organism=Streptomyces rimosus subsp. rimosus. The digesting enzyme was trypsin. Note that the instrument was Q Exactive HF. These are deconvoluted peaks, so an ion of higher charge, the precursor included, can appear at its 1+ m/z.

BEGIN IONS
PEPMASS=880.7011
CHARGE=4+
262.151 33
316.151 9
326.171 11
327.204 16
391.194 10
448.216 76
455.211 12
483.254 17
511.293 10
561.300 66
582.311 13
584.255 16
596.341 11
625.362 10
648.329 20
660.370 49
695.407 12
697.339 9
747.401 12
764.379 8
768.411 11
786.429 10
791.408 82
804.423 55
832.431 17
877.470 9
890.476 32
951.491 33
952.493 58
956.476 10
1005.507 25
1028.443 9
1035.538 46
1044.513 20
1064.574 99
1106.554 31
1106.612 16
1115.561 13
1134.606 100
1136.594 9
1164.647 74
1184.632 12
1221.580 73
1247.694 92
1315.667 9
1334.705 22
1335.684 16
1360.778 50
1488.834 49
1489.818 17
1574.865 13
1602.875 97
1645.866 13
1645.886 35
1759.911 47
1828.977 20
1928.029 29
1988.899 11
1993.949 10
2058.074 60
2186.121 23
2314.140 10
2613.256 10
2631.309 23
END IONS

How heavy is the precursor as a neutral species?
M = (m/z − 1.00728) × 4 = 3518.775 Da.

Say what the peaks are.
y2+ 262.151, int. TDV 316.151, int. PEV 326.171, y3+ 391.194, y4+ 448.216, int. PEVE 455.211, y5+ 561.300, int. PEVEE 584.255, y6+ 660.370, int. PEVEEI 697.339, b7+ 764.379, y7+ 791.408, b8+ 877.470, y8+ 890.476, y9+ 1005.507, b10+ 1035.538, y10+ 1106.554, a11+ 1106.612, b11+ 1134.606, y11+ 1221.580, b12+ 1247.694, b24++ 1315.667, b13+ 1360.778, b14+ 1488.834, b15+ 1602.875, b17+ 1828.977, b18+ 1928.029, b20+ 2186.121

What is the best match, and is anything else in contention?
VTAAFHHLSAVLLQNPEVEEIDTDVMVLGESR (99%)

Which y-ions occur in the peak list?
y2, y3, y4, y5, y6, y7, y8, y9, y10 and y11.

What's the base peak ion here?
At m/z 1134.606: b11+, corresponding to the first 11 residues (VTAAFHHLSAV), charge 1+.